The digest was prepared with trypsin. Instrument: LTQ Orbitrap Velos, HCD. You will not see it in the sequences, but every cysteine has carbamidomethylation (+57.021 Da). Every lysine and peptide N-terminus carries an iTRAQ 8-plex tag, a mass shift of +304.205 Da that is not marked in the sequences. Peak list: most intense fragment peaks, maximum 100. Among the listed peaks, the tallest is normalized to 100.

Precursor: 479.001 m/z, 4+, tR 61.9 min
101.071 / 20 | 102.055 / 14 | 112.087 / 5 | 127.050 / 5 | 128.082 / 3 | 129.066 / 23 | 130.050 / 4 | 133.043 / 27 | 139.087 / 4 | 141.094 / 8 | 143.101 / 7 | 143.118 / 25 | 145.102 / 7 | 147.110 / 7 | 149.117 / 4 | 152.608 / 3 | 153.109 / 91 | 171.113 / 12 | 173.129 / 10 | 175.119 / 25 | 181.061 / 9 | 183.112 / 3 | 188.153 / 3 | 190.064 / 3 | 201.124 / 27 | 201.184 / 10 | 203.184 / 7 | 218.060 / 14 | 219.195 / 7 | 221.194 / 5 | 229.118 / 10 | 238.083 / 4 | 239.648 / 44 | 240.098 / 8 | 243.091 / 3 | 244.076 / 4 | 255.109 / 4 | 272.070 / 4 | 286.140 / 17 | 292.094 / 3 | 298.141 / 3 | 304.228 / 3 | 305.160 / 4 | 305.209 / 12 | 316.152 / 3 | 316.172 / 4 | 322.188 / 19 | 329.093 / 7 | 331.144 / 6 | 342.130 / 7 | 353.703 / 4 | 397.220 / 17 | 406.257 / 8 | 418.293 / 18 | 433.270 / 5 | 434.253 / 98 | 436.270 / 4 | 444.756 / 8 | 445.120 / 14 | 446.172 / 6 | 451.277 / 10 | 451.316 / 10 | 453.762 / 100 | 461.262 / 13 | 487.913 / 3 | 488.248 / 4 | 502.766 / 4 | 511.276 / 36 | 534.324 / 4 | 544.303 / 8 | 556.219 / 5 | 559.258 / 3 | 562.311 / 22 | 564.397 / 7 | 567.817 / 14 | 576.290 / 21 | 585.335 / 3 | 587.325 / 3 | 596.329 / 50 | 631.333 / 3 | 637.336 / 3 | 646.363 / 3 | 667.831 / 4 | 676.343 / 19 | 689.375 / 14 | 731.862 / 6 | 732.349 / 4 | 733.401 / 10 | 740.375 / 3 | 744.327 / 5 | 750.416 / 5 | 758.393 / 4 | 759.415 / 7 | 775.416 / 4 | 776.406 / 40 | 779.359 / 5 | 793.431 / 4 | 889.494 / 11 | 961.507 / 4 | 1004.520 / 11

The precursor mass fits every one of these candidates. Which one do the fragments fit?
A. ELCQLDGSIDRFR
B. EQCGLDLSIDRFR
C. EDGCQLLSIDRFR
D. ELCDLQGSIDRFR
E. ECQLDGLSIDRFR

B: EQCGLDLSIDRFR.

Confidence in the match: secure, 99%
Explained peaks: 101.07 immonium Q, 102.06 immonium E, 112.09 immonium R-NH3, 133.04 immonium C(cam), 143.12 int(GL-CO), 171.11 int(GL), 173.13 int(LS-CO), 175.12 y1, 183.11 int(LS-H2O), 190.06 int(CG-CO), 201.12 int(LS), 218.06 int(CG), 229.12 int(LD), 239.65 y3²⁺, 286.14 int(GLD), 298.14 int(DLS-H2O), 305.16 y2-NH3, 305.21 tag ion, 316.15 int(DLS), 322.19 y2, 331.14 int(CGL), 353.70 y5²⁺, 397.22 y6²⁺, 406.26 a1, 434.25 b1, 444.76 y7-H2O²⁺, 446.17 int(CGLD), 453.76 y7²⁺, 461.26 y3-NH3, 502.77 y8-NH3²⁺, 511.28 y8²⁺, 534.32 a2, 544.30 b2-H2O, 562.31 b2, 567.82 y9²⁺, 576.29 y4-NH3, 587.33 y10-H2O²⁺, 596.33 y10²⁺, 667.83 y11-NH3²⁺, 676.34 y11²⁺, 689.38 y5-NH3, 731.86 y12-NH3²⁺, 740.38 y12²⁺, 775.42 y6-H2O, 776.41 y6-NH3, 779.36 b4, 793.43 y6, 889.49 y7-NH3, 1004.52 y8-NH3